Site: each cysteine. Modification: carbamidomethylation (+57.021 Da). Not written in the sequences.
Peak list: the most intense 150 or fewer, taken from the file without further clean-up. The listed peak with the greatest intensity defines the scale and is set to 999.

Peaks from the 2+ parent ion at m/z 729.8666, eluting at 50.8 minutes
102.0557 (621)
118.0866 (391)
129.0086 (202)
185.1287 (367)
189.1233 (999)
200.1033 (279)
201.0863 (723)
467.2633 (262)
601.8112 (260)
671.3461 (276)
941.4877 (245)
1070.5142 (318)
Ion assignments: 189.1233 y2, 201.0863 internal EA, 102.0557 immonium E, 118.0866 y1, 185.1287 b2, 1070.5142 b10, 200.1033 internal AQ, 671.3461 b6, 467.2633 b5-18, 941.4877 b9
Shortlist:
#1 ALTAQWAAQEAEAV [0.90]
Modifications: none
Elemental formula: C64H99N17O22
Mass error: +2.5 ppm
Backbone bonds with an ion: 6 of 13
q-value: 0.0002
From protein: Nucleotidyltransferase family protein (CCNA_01210, A0A0H3C7D9)
Protein positions: 240-253
Residues the ladder does not order: A1-L2, T3-W6, A7-Q9, A11-E12

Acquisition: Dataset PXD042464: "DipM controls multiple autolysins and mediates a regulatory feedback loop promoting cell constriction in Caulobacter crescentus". This sample is of Caulobacter vibrioides origin. The sample: strain: NA1000 derivative; material: cells; extract: anti-FLAG co-immunoprecipitation after formaldehyde crosslinking. The proteins were cleaved with trypsin. Recorded with HCD fragmentation (instrument: Q Exactive Plus).